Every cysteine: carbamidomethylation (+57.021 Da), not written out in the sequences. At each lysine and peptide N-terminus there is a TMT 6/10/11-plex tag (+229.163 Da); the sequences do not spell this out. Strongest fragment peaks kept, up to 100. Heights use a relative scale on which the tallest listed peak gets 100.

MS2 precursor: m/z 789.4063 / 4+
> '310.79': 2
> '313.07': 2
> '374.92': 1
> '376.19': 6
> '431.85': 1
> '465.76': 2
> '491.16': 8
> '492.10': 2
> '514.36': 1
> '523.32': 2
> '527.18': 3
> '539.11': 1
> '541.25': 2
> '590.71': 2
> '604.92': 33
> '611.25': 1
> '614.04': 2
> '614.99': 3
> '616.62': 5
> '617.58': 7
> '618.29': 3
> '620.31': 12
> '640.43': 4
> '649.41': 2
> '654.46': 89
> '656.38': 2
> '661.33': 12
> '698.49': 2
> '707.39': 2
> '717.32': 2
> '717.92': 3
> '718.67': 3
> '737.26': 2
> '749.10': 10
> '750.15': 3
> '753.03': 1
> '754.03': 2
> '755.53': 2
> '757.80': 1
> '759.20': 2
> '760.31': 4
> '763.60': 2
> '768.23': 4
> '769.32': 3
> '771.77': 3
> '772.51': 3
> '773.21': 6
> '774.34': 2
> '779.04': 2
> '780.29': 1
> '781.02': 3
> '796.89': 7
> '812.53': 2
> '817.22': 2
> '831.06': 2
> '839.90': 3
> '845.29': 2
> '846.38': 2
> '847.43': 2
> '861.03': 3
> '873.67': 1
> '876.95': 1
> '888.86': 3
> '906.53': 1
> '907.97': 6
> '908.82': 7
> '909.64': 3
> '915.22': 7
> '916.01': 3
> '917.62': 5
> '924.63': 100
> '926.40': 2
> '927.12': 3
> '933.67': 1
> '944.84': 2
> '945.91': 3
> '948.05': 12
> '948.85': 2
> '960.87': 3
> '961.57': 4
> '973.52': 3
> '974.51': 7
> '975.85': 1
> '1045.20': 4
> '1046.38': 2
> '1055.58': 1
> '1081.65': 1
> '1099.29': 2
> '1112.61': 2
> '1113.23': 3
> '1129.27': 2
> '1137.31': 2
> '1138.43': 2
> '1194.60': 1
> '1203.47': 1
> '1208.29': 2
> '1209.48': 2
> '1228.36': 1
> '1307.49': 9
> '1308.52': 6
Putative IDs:
1. TEATQGLDYVPSAGTISPTSSLEEDK (prob. 0.99)
Mods: only the fixed ones
Theoretical neutral mass: 3153.5971 Da
Share of listed intensity explained: 58%
Bonds covered: 10 of 25
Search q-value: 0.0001
Source protein: Microtubule-associated protein 1A (Map1a, Q9QYR6)
Ions assigned:
ion	m/z
y1	376.19
y2	491.16
y3	620.31
y4	749.10
y10 2+	661.33
y13 2+	796.89
y16 2+	924.63
b5	760.31
b9 2+	604.92
b10	1307.49
b10 2+	654.46
b17 2+	960.87
y5-NH3	845.29
y2 13C	492.10
y4 13C	750.15
b10 13C	1308.52

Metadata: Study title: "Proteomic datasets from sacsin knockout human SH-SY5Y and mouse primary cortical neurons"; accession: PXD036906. Origin (species): Mus musculus. The protease used was trypsin. MS/MS fragmentation: CID. Fragments were measured at unit resolution, so match them within 0.5 m/z.